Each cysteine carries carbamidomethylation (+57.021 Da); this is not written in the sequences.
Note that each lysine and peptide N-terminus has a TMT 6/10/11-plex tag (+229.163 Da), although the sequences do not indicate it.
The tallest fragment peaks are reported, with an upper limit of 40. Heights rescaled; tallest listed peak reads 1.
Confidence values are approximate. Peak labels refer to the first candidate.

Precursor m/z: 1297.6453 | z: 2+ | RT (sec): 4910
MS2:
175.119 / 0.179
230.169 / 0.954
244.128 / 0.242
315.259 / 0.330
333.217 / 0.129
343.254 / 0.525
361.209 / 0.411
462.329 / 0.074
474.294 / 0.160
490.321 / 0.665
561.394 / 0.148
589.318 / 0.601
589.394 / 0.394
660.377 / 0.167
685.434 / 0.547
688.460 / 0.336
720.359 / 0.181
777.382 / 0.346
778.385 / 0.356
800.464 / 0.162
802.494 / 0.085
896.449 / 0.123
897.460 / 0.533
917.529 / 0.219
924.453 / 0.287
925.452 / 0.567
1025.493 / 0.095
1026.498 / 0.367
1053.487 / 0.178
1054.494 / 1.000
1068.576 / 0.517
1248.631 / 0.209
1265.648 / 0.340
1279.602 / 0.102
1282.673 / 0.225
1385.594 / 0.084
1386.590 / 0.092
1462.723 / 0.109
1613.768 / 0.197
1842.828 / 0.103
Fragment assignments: 175.12 -> y1 +R | 685.43 -> y7 | 800.46 -> y8 +D | 343.25 -> b1 +I | 490.32 -> b2 +F | 589.39 -> b3 +V | 688.46 -> b4 +V | 802.49 -> b5 +N | 917.53 -> b6 +D | 1248.63 -> b9 +SED | 1462.72 -> b11 +VD | 1068.58 -> y11-CH4SO | 1282.67 -> y13-CH4SO | 1613.77 -> y16-CH4SO | 315.26 -> a1 | 462.33 -> a2 | 561.39 -> a3 | 1265.65 -> precursor-CH4SO 2+ | 230.17 -> cleaved tag
Sequence: IFVVNDSEDVDGM(+15.99)QDAGVAVLR, probability 90%
Molecular formula: C108[13C]4H181N28[15N]O39S; Bond coverage: 11 of 21; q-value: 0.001; Specificity: one end was not made by the enzyme

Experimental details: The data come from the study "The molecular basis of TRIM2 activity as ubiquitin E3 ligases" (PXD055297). Organisms in this study: Homo sapiens and Mus musculus. Experimental condition: method: TMT isobaric labelling, high pH reversed-phase fractionation, nanoLC-MS/MS DDA; fraction: fraction 11. Peptides were produced with trypsin as the protease. The fragmentation method was HCD.